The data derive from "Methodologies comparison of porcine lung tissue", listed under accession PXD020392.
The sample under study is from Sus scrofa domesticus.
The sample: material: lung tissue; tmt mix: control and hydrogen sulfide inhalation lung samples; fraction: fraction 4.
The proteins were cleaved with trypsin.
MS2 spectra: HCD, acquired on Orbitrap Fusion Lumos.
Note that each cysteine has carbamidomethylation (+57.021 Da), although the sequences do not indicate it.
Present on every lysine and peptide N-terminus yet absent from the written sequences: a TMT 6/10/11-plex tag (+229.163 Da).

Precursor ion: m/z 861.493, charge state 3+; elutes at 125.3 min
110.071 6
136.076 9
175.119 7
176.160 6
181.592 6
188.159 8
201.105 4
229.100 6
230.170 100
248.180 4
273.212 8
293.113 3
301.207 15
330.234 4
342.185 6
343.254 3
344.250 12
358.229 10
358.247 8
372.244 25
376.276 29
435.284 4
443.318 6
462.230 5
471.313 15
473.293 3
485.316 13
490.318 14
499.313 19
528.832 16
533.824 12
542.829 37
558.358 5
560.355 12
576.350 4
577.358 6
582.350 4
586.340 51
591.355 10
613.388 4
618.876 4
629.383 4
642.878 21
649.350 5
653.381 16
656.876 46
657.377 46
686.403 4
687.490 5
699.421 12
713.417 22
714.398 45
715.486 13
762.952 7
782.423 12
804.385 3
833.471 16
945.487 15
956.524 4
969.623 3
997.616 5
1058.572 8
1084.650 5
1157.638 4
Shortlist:
1. QKPGQSPMLVIYEYNK | 99%
Molecular formula: C110[13C]12H195N24[15N]3O31S; Theoretical neutral mass: 2581.4547 Da; Share of listed intensity explained: 56%; Residues the ladder does not order: P3-G4
Assignments: 376.276: y1+ +K; 490.318: y2+ +N; 653.381: y3+ +Y; 782.423: y4+ +E; 945.487: y5+ +Y; 1058.572: y6+ +I; 1157.638: y7+ +V; 358.229: b1+ +Q; 715.486: b2+ +K; 358.247: b2++; 435.284: b4++ +PG; 997.616: b5+ +Q; 499.313: b5++; 1084.650: b6+ +S; 542.829: b6++; 591.355: b7++ +P; 656.876: b8++ +M; 713.417: b9++ +L; 762.952: b10++ +V; 473.293: y2-NH3+; 533.824: b6-H2O++; 582.350: b7-H2O++; 330.234: a1+; 687.490: a2+; 969.623: a5+; 342.185: int. PML; 136.076: Imm-Y; 230.170: tag ion; 657.377: b8++ isotope